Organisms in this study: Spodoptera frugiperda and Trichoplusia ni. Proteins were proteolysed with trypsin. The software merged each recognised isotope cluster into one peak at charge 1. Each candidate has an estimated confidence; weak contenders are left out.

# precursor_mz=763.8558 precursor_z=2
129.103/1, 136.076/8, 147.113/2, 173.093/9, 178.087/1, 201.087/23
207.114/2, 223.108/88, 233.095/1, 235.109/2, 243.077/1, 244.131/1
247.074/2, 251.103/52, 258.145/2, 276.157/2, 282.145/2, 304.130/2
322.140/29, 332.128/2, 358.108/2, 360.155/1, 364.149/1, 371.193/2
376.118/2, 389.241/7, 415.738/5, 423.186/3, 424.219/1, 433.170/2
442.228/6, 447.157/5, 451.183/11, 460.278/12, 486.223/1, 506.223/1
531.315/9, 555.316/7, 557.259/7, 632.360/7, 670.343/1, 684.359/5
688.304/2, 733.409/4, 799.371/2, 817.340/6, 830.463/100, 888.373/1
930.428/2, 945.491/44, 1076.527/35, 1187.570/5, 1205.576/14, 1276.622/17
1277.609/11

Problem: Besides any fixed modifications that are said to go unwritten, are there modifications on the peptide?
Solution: Modifications to report: none.

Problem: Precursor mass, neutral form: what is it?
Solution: It is 1525.697 Da, since (m/z − 1.00728) × 2 gives that value.

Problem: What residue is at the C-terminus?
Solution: Lysine, written K.

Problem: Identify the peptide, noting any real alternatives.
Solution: SYAEMDPTTAALEK
Match probability: 0.99

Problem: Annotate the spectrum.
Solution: y1-H2O at 129.103, Imm-Y at 136.076, y1 at 147.113, TA internal at 173.093, AE internal at 201.087, YA-CO internal at 207.114, a2 at 223.108, b2-H2O at 233.095, YA internal at 235.109, TAA internal at 244.131, MD internal at 247.074, b2 at 251.103, y2-H2O at 258.145, y2 at 276.157, b3-H2O at 304.130, b3 at 322.140, AEM internal at 332.128, EMD-H2O internal at 358.108, YAE internal at 364.149, PTTA internal at 371.193, EMD internal at 376.118, y3 at 389.241, y8^2+ at 415.738, a4 at 423.186, b4-H2O at 433.170, PTTAA internal at 442.228, AEMD internal at 447.157, b4 at 451.183, y4 at 460.278, y5 at 531.315, PTTAAL internal at 555.316, y6 at 632.360, y7 at 733.409, y8 at 830.463, y9 at 945.491, y10 at 1076.527, y11-H2O at 1187.570, y11 at 1205.576, y12 at 1276.622

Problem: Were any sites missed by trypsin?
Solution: Zero missed sites.

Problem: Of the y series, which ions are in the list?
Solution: y1, y2, y3, y4, y5, y6, y7, y8, y9, y10, y11 and y12.

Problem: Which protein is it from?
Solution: Histone acetyltransferase (LOC118264162, A0A2H1WNL7, Spodoptera frugiperda), residues 138 to 151 (not unique: other genes encoding it, 1).